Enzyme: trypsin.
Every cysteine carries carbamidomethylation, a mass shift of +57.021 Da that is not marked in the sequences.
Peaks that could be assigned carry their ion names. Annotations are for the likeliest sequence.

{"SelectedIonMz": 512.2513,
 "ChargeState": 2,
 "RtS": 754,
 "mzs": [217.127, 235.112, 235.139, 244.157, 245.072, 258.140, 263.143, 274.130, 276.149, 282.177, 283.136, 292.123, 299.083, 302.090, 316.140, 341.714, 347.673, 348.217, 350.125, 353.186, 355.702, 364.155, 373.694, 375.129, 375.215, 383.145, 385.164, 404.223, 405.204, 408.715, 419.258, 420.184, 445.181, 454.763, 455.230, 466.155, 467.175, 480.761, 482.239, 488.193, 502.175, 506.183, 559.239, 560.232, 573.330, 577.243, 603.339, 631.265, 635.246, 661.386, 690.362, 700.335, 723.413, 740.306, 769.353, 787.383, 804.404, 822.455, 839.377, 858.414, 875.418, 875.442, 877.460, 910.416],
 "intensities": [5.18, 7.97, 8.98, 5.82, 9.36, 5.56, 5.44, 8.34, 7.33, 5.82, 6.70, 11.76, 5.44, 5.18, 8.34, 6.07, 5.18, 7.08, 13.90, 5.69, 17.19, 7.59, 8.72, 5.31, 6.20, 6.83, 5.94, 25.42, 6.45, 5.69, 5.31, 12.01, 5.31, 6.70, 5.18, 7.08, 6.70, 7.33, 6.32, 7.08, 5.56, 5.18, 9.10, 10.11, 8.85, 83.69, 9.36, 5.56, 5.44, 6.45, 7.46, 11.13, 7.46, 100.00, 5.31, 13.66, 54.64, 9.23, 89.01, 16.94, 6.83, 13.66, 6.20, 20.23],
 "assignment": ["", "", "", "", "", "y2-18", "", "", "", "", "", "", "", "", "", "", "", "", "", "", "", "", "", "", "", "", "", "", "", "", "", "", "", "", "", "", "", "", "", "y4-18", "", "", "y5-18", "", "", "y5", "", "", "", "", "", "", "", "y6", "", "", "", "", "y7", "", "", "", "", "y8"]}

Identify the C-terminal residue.
K = lysine.

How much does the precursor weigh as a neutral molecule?
Evaluating 2 × (m/z − 1.00728) gives 1022.488 Da.

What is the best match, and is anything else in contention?
LAVYADDEK, firm

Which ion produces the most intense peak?
m/z: 740.306 | Ion: y6 | Description: the last 6 residues (YADDEK), charge 1+

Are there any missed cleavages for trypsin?
No, none.

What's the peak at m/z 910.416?
Ion y8 is the peak at m/z 910.416: the last 8 residues (AVYADDEK), charge 1+.